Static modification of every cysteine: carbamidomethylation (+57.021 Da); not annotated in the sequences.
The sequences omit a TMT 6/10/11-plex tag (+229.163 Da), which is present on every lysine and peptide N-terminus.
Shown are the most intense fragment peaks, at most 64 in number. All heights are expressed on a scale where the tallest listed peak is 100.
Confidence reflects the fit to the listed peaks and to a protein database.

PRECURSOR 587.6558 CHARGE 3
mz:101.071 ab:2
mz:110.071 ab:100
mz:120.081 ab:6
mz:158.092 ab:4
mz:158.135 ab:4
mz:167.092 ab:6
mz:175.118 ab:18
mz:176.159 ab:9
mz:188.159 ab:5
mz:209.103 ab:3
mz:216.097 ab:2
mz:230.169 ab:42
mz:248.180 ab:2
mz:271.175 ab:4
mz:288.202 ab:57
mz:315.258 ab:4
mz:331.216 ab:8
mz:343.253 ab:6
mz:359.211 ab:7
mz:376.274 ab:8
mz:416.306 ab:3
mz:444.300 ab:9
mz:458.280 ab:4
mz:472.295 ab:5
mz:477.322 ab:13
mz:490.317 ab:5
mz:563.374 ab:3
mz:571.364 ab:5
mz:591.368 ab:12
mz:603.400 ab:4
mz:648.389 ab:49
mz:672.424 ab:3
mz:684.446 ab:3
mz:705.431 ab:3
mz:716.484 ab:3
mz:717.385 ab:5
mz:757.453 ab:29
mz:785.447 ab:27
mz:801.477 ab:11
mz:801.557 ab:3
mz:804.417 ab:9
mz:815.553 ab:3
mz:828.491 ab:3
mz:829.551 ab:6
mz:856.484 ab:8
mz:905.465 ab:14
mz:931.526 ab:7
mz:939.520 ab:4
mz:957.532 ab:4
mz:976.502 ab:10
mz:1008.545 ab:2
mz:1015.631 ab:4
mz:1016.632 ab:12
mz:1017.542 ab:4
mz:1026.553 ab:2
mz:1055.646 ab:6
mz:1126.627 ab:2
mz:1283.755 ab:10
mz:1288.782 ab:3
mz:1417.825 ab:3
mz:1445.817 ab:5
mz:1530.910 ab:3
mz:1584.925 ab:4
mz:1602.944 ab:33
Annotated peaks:
101.071 Q immonium
110.071 H immonium
120.081 F immonium
158.092 y1-NH3
175.118 y1
209.103 int HA
216.097 int SQ
230.169 whole tag
271.175 y2-NH3
288.202 y2
331.216 b1
416.306 a2
444.300 b2
563.374 a3
591.368 b3
648.389 b4
717.385 y6
757.453 a5
785.447 b5
804.417 y7
828.491 a6
856.484 b6
905.465 y8
939.520 b7-H2O
957.532 b7
976.502 y9
1026.553 b8-H2O
Possible sequences: {"TIFGHATSSQVDLR": 0.99}
Modified residues: only the fixed ones | Molecular formula: C74[13C]4H126N21[15N]O24 | Calculated monoisotopic mass: 1759.9420 Da | Error: +2.0 ppm | Share of listed intensity explained: 66% | Backbone bonds with an ion: 10 of 13 | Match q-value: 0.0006 | Protein: 26S proteasome non-ATPase regulatory subunit 5 (NEMVEDRAFT_v1g246485, A7SP09) | Residues: 346-359 | Precursor neutral mass: 1759.946 Da | Stretches of unproven order: S9-D12

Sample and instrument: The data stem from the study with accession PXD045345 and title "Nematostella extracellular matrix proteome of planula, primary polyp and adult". The sample under study is from Nematostella vectensis. The sample: material: decellularized mesoglea (extracellular matrix). Digest: trypsin. Acquired on Q Exactive.